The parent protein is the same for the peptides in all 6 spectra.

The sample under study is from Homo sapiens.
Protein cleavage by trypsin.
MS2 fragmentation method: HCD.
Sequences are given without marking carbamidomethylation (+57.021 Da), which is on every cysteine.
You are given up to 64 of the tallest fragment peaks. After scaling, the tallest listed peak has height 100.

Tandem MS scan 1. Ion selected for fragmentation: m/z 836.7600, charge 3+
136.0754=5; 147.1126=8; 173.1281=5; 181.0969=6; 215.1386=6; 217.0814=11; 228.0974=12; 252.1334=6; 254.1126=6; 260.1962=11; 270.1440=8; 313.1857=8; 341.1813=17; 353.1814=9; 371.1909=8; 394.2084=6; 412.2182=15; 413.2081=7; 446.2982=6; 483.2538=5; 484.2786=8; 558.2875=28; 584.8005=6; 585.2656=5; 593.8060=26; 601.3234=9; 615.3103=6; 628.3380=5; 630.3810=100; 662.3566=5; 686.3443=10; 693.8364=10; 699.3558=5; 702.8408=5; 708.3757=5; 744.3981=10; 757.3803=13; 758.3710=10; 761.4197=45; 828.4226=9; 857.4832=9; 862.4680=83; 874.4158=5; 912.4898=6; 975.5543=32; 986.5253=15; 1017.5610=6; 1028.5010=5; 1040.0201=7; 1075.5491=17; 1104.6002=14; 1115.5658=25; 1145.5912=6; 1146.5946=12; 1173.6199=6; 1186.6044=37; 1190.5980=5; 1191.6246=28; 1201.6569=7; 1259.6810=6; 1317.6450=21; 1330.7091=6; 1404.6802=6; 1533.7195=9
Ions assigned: 147.1126 y1+, 260.1962 y2+, 446.2982 y4+, 630.3810 y6+, 761.4197 y7+, 862.4680 y8+, 975.5543 y9+, 1104.6002 y10+, 1191.6246 y11+, 1040.0201 y19++, 1075.5491 y20++, 744.3981 b8+, 857.4832 b9+, 986.5253 b10+, 1115.5658 b11+, 558.2875 b11++, 1186.6044 b12+, 593.8060 b12++, 1317.6450 b13+, 1404.6802 b14+, 702.8408 b14++, 1533.7195 b15+, 215.1386 y4-NH3++, 1173.6199 y11-H2O+, 228.0974 b3-H2O+, 341.1813 b4-H2O+, 412.2182 b5-H2O+, 483.2538 b6-H2O+, 584.8005 b12-H2O++, 693.8364 b14-H2O++, 217.0814 int. SE, 371.1909 int. PSSV, 484.2786 int. PSSVL
Possible identities:
* ASSIAASRLEEAMSELTMPSSVLK - 99%

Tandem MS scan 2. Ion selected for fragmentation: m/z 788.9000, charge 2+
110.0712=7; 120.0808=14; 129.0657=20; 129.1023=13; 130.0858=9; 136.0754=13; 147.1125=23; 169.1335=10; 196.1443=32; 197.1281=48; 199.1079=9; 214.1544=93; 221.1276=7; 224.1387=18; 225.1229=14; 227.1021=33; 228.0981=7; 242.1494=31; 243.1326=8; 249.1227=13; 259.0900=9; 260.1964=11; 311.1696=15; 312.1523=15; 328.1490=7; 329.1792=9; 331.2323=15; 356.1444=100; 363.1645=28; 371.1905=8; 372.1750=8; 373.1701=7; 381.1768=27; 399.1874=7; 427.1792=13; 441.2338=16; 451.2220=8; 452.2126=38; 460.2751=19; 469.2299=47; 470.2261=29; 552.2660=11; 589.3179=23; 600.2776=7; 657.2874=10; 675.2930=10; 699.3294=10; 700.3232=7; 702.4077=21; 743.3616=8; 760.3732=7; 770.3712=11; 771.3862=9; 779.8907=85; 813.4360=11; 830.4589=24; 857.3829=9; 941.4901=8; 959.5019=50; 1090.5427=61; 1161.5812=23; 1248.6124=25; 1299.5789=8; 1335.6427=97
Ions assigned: 147.1125 y1+, 260.1964 y2+, 331.2323 y3+, 460.2751 y4+, 589.3179 y5+, 702.4077 y6+, 830.4589 y7+, 959.5019 y8+, 1090.5427 y9+, 1161.5812 y10+, 1248.6124 y11+, 1335.6427 y12+, 242.1494 b2+, 329.1792 b3+, 129.1023 y1-H2O+, 130.0858 y1-NH3+, 813.4360 y7-NH3+, 941.4901 y8-H2O+, 224.1387 b2-H2O+, 225.1229 b2-NH3+, 311.1696 b3-H2O+, 312.1523 b3-NH3+, 399.1874 b4-NH3+, 470.2261 b5-NH3+, 600.2776 b6-H2O+, 857.3829 b8-H2O+, 1299.5789 b12-H2O+, 214.1544 a2+, 779.8907 precursor-H2O++, 243.1326 int. LQ(deam), 259.0900 int. Q(deam)E, 371.1905 int. EQL, 372.1750 int. LQ(deam)E
Possible identities:
* QISSAMEQLQ(deam)EALK - 99%

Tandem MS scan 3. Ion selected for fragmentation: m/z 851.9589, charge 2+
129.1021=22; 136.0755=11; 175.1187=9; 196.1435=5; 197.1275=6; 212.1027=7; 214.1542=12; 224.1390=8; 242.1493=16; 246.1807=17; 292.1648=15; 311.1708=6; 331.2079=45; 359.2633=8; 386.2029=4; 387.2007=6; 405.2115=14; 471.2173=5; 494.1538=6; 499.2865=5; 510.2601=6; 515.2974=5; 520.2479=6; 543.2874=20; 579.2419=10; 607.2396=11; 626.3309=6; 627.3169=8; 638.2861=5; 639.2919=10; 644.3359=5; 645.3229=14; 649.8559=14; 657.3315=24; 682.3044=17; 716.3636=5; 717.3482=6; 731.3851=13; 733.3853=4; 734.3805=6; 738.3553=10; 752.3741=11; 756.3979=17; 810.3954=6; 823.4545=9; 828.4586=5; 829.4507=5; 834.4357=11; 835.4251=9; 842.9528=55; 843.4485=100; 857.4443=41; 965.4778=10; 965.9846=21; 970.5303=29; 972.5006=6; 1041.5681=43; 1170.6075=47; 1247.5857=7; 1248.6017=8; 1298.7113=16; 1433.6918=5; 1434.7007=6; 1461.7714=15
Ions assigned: 175.1187 y1+, 331.2079 y3+, 543.2874 y5+, 657.3315 y6+, 756.3979 y7+, 857.4443 y8+, 970.5303 y9+, 1041.5681 y10+, 1170.6075 y11+, 1298.7113 y12+, 649.8559 y12++, 1461.7714 y13+, 731.3851 y13++, 242.1493 b2+, 405.2115 b3+, 733.3853 b6+, 224.1390 b2-H2O+, 387.2007 b3-H2O+, 515.2974 b4-H2O+, 644.3359 b5-H2O+, 645.3229 b5-NH3+, 716.3636 b6-NH3+, 828.4586 b7-H2O+, 829.4507 b7-NH3+, 214.1542 a2+, 842.9528 precursor-H2O++, 843.4485 precursor-NH3++, 212.1027 int. NP, 292.1648 int. YK, 311.1708 int. VNP, 136.0755 imm. Y
Possible identities:
* QLYKEALTVNPDGVR - 99%

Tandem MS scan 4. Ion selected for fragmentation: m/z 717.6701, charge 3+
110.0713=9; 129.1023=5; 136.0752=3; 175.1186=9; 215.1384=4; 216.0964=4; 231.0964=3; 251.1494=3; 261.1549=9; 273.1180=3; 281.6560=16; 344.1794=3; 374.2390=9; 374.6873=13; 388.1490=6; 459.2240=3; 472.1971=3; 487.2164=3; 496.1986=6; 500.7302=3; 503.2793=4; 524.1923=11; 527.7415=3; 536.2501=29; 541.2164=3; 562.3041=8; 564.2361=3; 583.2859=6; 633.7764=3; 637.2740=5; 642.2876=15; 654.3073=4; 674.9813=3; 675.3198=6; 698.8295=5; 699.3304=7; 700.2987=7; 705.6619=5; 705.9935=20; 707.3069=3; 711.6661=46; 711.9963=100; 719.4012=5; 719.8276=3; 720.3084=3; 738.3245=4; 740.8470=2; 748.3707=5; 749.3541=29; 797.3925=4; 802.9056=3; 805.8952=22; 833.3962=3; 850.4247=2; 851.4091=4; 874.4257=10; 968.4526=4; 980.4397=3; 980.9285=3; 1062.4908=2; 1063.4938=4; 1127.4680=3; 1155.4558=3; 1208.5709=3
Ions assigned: 175.1186 y1+, 562.3041 y5+, 281.6560 y5++, 748.3707 y7+, 374.6873 y7++, 500.7302 y9++, 536.2501 y10++, 642.2876 y12++, 698.8295 y13++, 749.3541 y14++, 805.8952 y15++, 874.4257 y16++, 968.4526 y18++, 674.9813 y19+++, 216.0964 b2+, 273.1180 b3+, 541.2164 b5+, 654.3073 b6+, 633.7764 y12-NH3++, 740.8470 y14-NH3++, 524.1923 b5-NH3+, 637.2740 b6-NH3+, 738.3245 b7-NH3+, 850.4247 b8-H2O+, 851.4091 b8-NH3+, 1063.4938 b10-NH3+, 980.4397 b19-NH3++, 711.6661 precursor-H2O+++, 711.9963 precursor-NH3+++, 215.1384 int. LT, 251.1494 int. HL, 110.0713 imm. H, 675.3198 y19+++ 13C, 699.3304 y13++ 13C
Possible identities:
* QSGMHLTLPDAHDADSGSRR - 99%

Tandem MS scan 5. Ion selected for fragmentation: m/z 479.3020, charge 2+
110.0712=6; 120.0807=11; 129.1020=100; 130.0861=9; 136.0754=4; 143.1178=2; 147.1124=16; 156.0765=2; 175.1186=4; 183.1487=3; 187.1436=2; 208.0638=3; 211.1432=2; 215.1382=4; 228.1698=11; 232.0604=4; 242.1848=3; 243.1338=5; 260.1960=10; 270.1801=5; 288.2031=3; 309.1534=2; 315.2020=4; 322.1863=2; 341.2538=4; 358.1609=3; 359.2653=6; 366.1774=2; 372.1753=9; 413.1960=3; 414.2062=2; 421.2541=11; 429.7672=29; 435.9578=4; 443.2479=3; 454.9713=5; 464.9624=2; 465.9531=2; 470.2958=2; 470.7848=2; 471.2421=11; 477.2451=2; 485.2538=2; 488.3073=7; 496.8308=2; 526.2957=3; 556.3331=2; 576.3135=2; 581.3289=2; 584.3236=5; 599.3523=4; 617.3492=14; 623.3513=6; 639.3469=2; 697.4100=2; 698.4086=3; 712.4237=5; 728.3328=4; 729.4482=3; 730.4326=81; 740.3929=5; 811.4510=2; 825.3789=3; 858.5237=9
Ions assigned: 147.1124 y1+, 260.1960 y2+, 359.2653 y3+, 488.3073 y4+, 617.3492 y5+, 730.4326 y6+, 858.5237 y7+, 429.7672 y7++, 228.1698 b2+, 341.2538 b3+, 470.2958 b4+, 698.4086 b6+, 129.1020 y1-H2O+, 130.0861 y1-NH3+, 242.1848 y2-H2O+, 712.4237 y6-H2O+, 421.2541 y7-NH3++, 211.1432 b2-NH3+, 581.3289 b5-H2O+, 470.7848 precursor-NH3++, 215.1382 int. LE-CO, 243.1338 int. LE, 358.1609 int. EQ(deam)V, 372.1753 int. LEQ(deam), 471.2421 int. LEQ(deam)V
Possible identities:
* VKLEQ(deam)VLK - 99%

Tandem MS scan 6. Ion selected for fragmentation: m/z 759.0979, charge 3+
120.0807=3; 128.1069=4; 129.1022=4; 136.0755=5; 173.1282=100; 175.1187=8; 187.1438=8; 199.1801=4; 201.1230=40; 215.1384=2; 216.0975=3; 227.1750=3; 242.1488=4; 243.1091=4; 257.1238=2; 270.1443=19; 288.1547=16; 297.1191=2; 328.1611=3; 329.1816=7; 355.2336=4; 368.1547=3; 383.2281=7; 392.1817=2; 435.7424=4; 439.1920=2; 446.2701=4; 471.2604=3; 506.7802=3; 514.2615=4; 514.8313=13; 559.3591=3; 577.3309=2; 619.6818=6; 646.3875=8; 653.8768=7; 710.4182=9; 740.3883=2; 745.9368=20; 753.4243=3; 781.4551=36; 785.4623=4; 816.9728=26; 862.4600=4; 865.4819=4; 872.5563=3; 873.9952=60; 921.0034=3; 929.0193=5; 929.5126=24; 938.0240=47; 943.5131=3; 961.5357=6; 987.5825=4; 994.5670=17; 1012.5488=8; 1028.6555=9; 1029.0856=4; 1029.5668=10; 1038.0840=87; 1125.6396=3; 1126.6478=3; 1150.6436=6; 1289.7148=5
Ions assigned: 175.1187 y1+, 1028.6555 y9+, 514.8313 y9++, 653.8768 y11++, 710.4182 y12++, 745.9368 y13++, 781.4551 y14++, 816.9728 y15++, 873.9952 y16++, 938.0240 y17++, 994.5670 y18++, 1038.0840 y19++, 201.1230 b2+, 288.1547 b3+, 785.4623 y7-NH3+, 1126.6478 y10-NH3+, 1289.7148 y11-NH3+, 865.4819 y16-NH3++, 929.0193 y17-H2O++, 929.5126 y17-NH3++, 1029.0856 y19-H2O++, 1029.5668 y19-NH3++, 270.1443 b3-H2O+, 383.2281 b4-H2O+, 173.1282 a2+, 753.4243 precursor-NH3+++, 187.1438 int. IT-CO, 199.1801 int. LL-CO, 215.1384 int. IT, 227.1750 int. LL, 242.1488 int. LQ, 243.1091 int. QN, 257.1238 int. NAA, 328.1611 int. NAAA, 329.1816 int. SLQ, 392.1817 int. IYD, 136.0755 imm. Y
Possible identities:
* TVSLQNAAAIYDLLSITLGRR - 99%

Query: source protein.
Tetratricopeptide repeat protein 7A (TTC7A, Q9ULT0).

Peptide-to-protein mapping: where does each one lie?
TVSLQNAAAIYDLLSITLGRR (373-393), QISSAMEQLQEALK (547-560), VKLEQVLK (607-614), QSGMHLTLPDAHDADSGSRR (657-676), ASSIAASRLEEAMSELTMPSSVLK (677-700), QLYKEALTVNPDGVR (766-780).

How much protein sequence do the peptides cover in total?
That is 102 of 858 residues, so 12%.